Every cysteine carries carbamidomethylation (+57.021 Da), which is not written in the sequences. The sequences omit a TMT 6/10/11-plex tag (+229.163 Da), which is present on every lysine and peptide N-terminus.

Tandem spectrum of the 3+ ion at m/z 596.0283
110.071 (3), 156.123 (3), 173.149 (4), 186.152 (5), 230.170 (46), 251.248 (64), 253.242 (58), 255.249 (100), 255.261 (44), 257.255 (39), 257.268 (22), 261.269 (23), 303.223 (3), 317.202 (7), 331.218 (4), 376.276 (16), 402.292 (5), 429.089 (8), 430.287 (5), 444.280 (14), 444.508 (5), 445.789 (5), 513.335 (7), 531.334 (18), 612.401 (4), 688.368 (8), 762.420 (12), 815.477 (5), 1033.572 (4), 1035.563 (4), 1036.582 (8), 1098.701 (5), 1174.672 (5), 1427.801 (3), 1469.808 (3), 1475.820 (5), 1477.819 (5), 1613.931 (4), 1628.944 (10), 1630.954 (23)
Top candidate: TLEDKEVHK
Match probability: 90%
Modifications: only the fixed ones; Precursor error: +1.4 ppm; Cleavages seen: 5 of 8; Order taken from the database: L2-D4, K5-E6
Explained peaks: 376.276 (y1) | 513.335 (y2) | 612.401 (y3) | 1098.701 (y5) | 331.218 (b1) | 688.368 (b4) | 1174.672 (b6) | 303.223 (a1) | 110.071 (immonium H) | 230.170 (cleaved tag)

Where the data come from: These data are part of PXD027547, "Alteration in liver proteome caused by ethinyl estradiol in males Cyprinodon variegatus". Derived from Cyprinodon variegatus. The sample: run type: fraction series; material: liver; sex: male; TMT mix: 5 ethinyl estradiol 100 ng/L pools and 5 solvent control (DMSO) pools; time: 7 days exposure. Protease used: trypsin. Run on LTQ Orbitrap Elite.